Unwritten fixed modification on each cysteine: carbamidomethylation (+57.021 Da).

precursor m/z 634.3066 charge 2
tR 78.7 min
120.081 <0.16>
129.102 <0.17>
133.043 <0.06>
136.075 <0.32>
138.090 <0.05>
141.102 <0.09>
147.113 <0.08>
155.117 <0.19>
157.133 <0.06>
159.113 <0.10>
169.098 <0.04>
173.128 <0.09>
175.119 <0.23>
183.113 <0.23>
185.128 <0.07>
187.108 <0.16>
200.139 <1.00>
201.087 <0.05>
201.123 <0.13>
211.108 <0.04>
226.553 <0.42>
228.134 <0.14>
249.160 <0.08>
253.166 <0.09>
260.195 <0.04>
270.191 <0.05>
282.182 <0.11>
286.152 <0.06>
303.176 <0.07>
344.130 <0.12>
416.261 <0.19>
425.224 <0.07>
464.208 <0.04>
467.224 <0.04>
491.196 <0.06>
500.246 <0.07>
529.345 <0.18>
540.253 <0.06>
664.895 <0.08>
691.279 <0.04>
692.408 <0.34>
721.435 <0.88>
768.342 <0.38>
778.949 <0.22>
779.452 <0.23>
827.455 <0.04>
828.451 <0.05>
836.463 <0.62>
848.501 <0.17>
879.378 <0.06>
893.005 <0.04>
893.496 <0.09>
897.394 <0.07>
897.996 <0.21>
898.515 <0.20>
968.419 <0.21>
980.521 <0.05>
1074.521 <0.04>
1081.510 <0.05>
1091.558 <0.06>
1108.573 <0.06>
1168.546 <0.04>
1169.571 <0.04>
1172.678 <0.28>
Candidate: VSIAEPMDFMK
Confidence: very high
Also possible: nothing close
Modifications: none | Molecular formula: C56H90N12O17S2 | Precursor error: -0.1 ppm | Bonds covered: 8 of 10 | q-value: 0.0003 | Source protein: Pyruvate ferredoxin oxidoreductase (CBS1_03510, A0ABX5QR03) | Position in protein: 198-208 | Measured neutral mass: 1266.599 Da | Cleavage: one end was not made by the enzyme
Identified fragments:
120.081 immonium F
129.102 y1-H2O+
147.113 y1+
159.113 a2+
169.098 b2-H2O+
187.108 b2+
282.182 b3-H2O+
425.224 y3+
540.253 y4+
768.342 y6+
879.378 y7-H2O+
897.394 y7+
968.419 y8+
1081.510 y9+
1168.546 y10+

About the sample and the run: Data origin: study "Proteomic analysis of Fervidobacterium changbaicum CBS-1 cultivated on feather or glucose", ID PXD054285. The sample was taken from Fervidobacterium changbaicum. Proteolysis was carried out with trypsin. The instrument was Orbitrap Exploris 480.